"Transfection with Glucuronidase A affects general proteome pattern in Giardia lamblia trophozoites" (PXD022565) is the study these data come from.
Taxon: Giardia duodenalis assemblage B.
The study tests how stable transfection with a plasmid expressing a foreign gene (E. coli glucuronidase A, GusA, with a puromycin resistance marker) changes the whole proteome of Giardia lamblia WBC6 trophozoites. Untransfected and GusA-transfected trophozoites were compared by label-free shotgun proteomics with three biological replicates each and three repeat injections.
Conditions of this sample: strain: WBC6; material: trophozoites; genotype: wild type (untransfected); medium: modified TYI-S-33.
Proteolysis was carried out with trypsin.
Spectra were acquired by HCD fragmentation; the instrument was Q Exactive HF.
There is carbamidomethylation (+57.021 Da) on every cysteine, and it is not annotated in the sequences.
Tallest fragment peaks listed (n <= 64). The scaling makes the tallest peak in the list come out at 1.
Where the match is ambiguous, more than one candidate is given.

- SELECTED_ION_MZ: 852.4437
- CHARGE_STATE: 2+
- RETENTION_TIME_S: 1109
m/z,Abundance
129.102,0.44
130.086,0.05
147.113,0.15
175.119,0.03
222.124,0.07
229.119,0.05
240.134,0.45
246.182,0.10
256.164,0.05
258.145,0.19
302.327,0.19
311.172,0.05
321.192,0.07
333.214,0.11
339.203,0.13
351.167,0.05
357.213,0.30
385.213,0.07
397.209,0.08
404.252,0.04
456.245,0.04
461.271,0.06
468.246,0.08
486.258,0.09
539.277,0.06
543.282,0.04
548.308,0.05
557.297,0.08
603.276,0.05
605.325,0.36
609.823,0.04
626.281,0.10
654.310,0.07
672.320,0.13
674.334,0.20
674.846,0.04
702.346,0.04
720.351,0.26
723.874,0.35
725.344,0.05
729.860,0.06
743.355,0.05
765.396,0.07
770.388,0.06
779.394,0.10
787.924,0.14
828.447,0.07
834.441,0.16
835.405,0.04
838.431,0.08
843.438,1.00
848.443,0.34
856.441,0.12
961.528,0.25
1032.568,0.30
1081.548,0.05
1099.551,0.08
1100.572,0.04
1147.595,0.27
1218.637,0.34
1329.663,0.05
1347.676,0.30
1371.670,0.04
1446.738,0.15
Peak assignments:
129.10,y1-H2O
130.09,y1-NH3
147.11,y1
229.12,internal VE
240.13,b2-H2O
246.18,y2
258.15,b2
333.21,y3
339.20,b3-H2O
357.21,b3
404.25,y4
461.27,y5
468.25,b4-H2O
486.26,b4
539.28,b5-H2O
548.31,y6
557.30,b5
605.33,y7
609.82,y13^2
654.31,b6-H2O
672.32,b6
674.33,y14^2
702.35,y8-H2O
720.35,y8
723.87,y15^2
725.34,b7-H2O
729.86,b15^2
743.36,b7
770.39,b16-H2O^2
779.39,b16^2
787.92,y16^2
828.45,a8
838.43,b8-H2O
843.44,prec-H2O^2
848.44,y9
856.44,b8
961.53,y10
1032.57,y11
1081.55,b10-H2O
1099.55,b10
1147.60,y12
1218.64,y13
1329.66,y14-H2O
1347.68,y14
1371.67,b14
1446.74,y15
Best candidate: EKVEADALKDGSGASVK - 0.99
Theoretical neutral mass: 1702.8737 Da | Matched intensity: 86% | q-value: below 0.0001 | Precursor neutral mass: 1702.873 Da | Order not fixed by the main ion series: none